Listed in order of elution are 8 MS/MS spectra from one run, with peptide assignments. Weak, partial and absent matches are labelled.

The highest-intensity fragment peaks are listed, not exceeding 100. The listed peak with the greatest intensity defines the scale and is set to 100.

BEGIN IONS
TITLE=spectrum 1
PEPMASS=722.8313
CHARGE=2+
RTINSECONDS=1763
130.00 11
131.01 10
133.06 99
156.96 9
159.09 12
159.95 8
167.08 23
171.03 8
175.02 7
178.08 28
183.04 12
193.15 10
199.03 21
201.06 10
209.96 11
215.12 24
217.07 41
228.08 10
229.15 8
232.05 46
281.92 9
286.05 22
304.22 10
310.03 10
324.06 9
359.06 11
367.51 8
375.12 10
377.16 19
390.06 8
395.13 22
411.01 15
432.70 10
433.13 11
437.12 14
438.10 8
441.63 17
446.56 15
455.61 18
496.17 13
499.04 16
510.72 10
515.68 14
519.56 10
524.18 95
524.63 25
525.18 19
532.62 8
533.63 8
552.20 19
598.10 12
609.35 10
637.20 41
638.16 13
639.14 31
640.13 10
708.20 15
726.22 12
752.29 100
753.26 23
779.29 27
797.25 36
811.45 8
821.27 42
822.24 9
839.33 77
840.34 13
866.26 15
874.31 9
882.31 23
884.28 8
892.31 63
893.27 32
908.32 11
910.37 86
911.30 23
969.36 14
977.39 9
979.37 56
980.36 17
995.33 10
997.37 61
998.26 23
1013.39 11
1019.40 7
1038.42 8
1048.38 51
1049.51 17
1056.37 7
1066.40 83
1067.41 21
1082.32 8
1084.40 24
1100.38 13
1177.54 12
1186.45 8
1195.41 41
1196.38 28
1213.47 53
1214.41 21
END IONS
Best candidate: ISH(cam)ELDSASSEVN
Probability correct: 65%
Also possible: none found
Fragment matches: 133.06 -> y1 | 183.04 -> b2-H2O | 201.06 -> b2 | 232.05 -> y2 | 377.16 -> b3-H2O | 395.13 -> b3 | 496.17 -> a4 | 524.18 -> b4 | 609.35 -> a5 | 637.20 -> b5 | 638.16 -> b5+i | 752.29 -> b6 | 753.26 -> b6+i | 821.27 -> b7-H2O | 822.24 -> b7-H2O+i | 839.33 -> b7 | 840.34 -> b7+i | 892.31 -> b8-H2O | 893.27 -> b8-H2O+i | 910.37 -> b8 | 911.30 -> b8+i | 979.37 -> b9-H2O | 980.36 -> b9-H2O+i | 997.37 -> b9 | 998.26 -> b9+i | 1056.37 -> a10 | 1066.40 -> b10-H2O | 1067.41 -> b10-H2O+i | 1084.40 -> b10 | 1213.47 -> b11 | 1214.41 -> b11+i

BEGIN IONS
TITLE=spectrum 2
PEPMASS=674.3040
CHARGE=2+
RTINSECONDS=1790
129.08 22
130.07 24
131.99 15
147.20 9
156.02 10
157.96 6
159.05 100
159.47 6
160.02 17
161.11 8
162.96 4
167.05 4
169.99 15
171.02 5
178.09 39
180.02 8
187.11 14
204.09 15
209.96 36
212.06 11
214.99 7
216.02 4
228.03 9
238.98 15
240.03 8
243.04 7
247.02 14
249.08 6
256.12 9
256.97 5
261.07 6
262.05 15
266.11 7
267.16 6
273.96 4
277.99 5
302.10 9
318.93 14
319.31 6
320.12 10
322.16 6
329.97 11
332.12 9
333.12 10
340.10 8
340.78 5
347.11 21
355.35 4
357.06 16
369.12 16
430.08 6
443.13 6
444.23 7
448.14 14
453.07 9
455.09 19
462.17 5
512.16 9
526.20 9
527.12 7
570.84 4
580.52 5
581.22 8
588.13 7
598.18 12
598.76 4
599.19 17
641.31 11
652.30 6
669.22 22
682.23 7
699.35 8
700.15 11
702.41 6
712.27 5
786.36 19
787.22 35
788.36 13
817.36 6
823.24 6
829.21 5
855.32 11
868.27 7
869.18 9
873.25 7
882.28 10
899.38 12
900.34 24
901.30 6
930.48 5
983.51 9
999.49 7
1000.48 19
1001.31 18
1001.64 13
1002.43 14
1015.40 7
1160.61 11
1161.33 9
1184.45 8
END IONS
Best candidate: WC(cam)TISTHEAN(deam)K
Probability correct: 95%
Also possible: none found
Modifications: carbamidomethylation on C2 and deamidation on N10 | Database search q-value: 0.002
Fragment matches: 129.08 -> y1-H2O | 130.07 -> y1-NH3 | 147.20 -> y1 | 262.05 -> y2 | 318.93 -> a2 | 333.12 -> y3 | 347.11 -> b2 | 430.08 -> b3-H2O | 448.14 -> b3 | 462.17 -> y4 | 581.22 -> y10^2 or y5-H2O | 599.19 -> y5 | 682.23 -> y6-H2O | 700.15 -> y6 | 787.22 -> y7 | 788.36 -> y7+i | 868.27 -> b7-H2O | 900.34 -> y8 | 901.30 -> y8+i | 1015.40 -> b8 | 1161.33 -> y10 | 1184.45 -> b10-NH3

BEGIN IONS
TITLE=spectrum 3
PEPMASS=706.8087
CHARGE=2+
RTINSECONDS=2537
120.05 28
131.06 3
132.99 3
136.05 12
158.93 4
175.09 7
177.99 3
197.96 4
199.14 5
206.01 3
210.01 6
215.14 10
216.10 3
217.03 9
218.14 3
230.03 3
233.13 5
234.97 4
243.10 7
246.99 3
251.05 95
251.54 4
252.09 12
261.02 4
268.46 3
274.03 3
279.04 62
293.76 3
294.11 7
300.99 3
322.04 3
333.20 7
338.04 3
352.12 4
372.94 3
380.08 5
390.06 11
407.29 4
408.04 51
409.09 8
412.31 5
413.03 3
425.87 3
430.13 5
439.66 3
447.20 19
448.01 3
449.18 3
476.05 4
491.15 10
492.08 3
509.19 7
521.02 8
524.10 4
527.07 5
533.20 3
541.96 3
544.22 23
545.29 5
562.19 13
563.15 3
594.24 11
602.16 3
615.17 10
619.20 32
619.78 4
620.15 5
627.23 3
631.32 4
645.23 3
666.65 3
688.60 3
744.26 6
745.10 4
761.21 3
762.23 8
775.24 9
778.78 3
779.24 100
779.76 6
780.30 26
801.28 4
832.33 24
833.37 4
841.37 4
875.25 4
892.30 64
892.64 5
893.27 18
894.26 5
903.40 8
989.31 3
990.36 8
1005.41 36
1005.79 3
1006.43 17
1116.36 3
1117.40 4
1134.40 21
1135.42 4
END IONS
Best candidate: unassigned

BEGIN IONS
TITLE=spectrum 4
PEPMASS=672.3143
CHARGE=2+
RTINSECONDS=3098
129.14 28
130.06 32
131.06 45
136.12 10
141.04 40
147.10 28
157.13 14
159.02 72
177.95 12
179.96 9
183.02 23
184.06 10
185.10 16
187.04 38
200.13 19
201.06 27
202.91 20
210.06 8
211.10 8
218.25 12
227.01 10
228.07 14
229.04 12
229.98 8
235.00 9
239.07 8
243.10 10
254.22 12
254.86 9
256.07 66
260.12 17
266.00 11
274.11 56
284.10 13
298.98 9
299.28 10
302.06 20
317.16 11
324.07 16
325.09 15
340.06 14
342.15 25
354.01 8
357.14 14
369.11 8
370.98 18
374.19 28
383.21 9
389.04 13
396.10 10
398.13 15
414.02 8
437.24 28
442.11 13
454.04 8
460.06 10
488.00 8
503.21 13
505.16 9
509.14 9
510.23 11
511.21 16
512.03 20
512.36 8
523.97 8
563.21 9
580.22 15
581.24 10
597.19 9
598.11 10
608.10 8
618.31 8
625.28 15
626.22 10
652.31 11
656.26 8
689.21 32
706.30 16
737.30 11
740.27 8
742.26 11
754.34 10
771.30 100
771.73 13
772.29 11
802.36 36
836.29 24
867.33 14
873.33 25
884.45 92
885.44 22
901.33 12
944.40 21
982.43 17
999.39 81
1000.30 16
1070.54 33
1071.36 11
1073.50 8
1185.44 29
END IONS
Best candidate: ASDADLN(-nh3)WNNLK
Probability correct: 50%
Also possible: ASDADLNWN(-nh3)NLK, probability 15%; ASDADLNWNN(-nh3)LK, probability 10%
Fragment matches, assuming the first: 130.06 -> y1-NH3 | 131.06 -> a2 | 141.04 -> b2-H2O | 147.10 -> y1 | 243.10 -> y2-NH3 | 256.07 -> b3-H2O | 260.12 -> y2 | 274.11 -> b3 | 317.16 -> a4 | 357.14 -> y3-NH3 | 374.19 -> y3 | 442.11 -> b5-H2O | 460.06 -> b5 | 652.31 -> b7-H2O | 754.34 -> y6-NH3 | 771.30 -> y6 | 884.45 -> y7 | 885.44 -> y7+i | 982.43 -> y8-NH3 | 999.39 -> y8 | 1000.30 -> y8+i | 1070.54 -> y9 | 1071.36 -> y9+i | 1185.44 -> y10

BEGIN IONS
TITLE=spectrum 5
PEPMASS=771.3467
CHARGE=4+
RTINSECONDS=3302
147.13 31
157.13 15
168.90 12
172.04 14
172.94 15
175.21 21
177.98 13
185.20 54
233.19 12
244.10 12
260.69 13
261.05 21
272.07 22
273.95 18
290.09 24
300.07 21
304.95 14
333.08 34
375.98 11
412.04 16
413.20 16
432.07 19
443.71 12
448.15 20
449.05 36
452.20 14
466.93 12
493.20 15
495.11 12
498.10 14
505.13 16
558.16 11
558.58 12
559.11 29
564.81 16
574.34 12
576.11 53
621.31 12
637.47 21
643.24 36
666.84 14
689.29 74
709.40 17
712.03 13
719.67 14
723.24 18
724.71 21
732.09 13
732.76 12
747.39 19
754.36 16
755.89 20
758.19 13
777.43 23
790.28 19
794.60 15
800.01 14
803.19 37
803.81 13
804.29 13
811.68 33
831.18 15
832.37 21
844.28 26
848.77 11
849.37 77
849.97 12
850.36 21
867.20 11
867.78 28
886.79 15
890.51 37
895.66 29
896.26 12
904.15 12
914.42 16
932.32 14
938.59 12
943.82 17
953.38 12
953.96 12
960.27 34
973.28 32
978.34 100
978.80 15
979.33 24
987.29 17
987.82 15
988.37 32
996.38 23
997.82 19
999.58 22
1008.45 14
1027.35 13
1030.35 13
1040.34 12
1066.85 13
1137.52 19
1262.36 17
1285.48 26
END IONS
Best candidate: LALDVAH(cam)IHEEC(cam)C(cam)QGNSLEC(cam)LQDGEK
Probability correct: 60%
Also possible: none found
Fragment matches: 147.13 -> y1 | 157.13 -> a2 | 185.20 -> b2 | 333.08 -> y3 | 413.20 -> b4 | 448.15 -> y4 | 576.11 -> y5 | 643.24 -> b11^2 | 689.29 -> y6 | 777.43 -> b7 | 803.19 -> b13^2 | 849.37 -> y7 | 890.51 -> b8 | 953.38 -> b16^2 | 978.34 -> y8 | 996.38 -> b17^2 | 999.58 -> a9

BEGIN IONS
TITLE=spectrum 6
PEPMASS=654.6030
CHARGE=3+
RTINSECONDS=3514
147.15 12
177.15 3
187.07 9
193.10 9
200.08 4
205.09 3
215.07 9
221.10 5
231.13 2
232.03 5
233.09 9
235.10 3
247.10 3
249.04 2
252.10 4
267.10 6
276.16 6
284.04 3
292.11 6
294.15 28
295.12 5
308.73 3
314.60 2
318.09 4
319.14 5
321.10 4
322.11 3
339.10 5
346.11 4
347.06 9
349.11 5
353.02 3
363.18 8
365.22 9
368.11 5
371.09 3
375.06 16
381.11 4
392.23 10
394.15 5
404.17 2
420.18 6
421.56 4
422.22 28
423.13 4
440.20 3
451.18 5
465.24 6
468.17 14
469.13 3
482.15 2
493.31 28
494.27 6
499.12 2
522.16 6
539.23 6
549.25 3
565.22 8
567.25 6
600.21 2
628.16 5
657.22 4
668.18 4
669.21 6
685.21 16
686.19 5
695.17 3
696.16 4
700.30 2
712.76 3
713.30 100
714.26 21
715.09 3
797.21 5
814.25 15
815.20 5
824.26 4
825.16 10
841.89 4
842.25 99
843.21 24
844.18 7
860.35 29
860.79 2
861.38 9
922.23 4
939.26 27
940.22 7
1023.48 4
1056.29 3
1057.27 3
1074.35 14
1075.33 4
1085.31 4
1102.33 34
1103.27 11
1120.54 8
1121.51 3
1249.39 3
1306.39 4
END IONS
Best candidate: C(pyrocam)AC(cam)SNHEPYFGYAGAFK
Probability correct: 70%
Also possible: none found
Fragment matches: 147.15 -> y1 | 187.07 -> a2 | 215.07 -> b2 | 276.16 -> y2-H2O | 294.15 -> y2 | 347.06 -> a3 | 365.22 -> y3 | 375.06 -> b3 | 404.17 -> y4-H2O | 422.22 -> y4 | 423.13 -> y4+i | 493.31 -> y5 | 494.27 -> y5+i | 695.17 -> b6-H2O | 696.16 -> b6-NH3 | 713.30 -> y7 | 714.26 -> y7+i | 814.25 -> a7 | 824.26 -> b7-H2O | 825.16 -> b7-NH3 | 842.25 -> b7 | 843.21 -> b7+i | 860.35 -> y8 | 939.26 -> b8 | 940.22 -> b8+i | 1023.48 -> y9 | 1102.33 -> b9 | 1103.27 -> b9+i | 1120.54 -> y10 | 1121.51 -> y10+i | 1249.39 -> b10 | 1306.39 -> b11

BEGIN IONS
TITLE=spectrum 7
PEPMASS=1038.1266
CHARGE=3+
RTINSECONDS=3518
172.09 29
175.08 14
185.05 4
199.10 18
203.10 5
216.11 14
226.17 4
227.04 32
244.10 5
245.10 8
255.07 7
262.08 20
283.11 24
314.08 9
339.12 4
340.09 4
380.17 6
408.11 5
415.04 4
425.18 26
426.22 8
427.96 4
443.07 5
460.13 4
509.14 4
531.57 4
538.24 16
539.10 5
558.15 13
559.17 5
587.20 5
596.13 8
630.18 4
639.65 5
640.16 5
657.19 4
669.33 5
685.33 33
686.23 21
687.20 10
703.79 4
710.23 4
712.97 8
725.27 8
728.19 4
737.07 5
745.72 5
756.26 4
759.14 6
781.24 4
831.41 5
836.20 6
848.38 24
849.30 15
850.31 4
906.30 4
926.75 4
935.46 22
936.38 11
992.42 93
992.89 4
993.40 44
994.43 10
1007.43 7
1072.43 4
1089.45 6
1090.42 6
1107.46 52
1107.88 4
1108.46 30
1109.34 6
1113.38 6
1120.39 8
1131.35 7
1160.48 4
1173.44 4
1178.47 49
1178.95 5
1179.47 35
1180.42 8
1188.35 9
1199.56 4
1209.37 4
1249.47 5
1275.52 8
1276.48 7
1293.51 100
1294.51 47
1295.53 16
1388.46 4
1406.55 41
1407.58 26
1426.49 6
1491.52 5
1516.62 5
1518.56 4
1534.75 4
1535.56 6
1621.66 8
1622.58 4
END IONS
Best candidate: none found

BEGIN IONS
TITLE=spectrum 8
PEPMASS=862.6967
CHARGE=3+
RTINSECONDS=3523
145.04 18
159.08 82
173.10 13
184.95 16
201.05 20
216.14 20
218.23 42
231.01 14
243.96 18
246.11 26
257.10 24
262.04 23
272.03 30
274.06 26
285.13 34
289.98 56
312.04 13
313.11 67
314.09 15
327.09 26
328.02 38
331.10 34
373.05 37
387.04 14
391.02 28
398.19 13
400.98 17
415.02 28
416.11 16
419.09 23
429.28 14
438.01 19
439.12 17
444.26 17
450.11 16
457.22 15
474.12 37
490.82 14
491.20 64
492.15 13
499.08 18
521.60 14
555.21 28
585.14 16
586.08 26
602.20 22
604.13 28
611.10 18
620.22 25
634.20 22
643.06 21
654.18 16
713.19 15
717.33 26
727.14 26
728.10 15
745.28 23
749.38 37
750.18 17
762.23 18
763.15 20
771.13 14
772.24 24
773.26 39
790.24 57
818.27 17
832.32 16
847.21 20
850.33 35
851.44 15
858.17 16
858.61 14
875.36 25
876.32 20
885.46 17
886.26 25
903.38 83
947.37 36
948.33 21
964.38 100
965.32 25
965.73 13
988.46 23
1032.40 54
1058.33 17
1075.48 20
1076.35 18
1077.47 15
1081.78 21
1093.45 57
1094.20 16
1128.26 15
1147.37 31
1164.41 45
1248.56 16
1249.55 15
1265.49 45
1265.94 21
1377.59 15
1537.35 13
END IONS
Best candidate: WSGFSD(-h2o)GAIEC(cam)ETAENTEEC(cam)IAK
Probability correct: 65%
Also possible: WSGFS(-h2o)DGAIEC(cam)ETAENTEEC(cam)IAK, probability 20%
Fragment matches, assuming the first: 159.08 -> imm(W) | 201.05 -> y2-NH3 | 218.23 -> y2 | 246.11 -> a2 or y4^2 | 274.06 -> b2 | 313.11 -> b3-H2O or y3-H2O | 331.10 -> b3 or y3 | 491.20 -> y4 | 492.15 -> y4+i | 602.20 -> y5-H2O | 620.22 -> y5 | 634.20 -> a6 | 749.38 -> y6 | 750.18 -> y6+i | 762.23 -> a8 | 772.24 -> b8-H2O | 790.24 -> b8 | 832.32 -> y7-H2O | 850.33 -> y7 | 851.44 -> y7+i | 875.36 -> a9 | 903.38 -> b9 | 947.37 -> y8-NH3 | 948.33 -> y8-NH3+i | 964.38 -> y8 | 965.32 -> y8+i | 1032.40 -> b10 | 1093.45 -> y9 | 1128.26 -> b20^2 or y20^2 | 1164.41 -> y10 | 1265.49 -> y11

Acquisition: The sample was digested using trypsin. MS2 fragmentation method: HCD. Expect fragment mass errors of up to 0.5 m/z.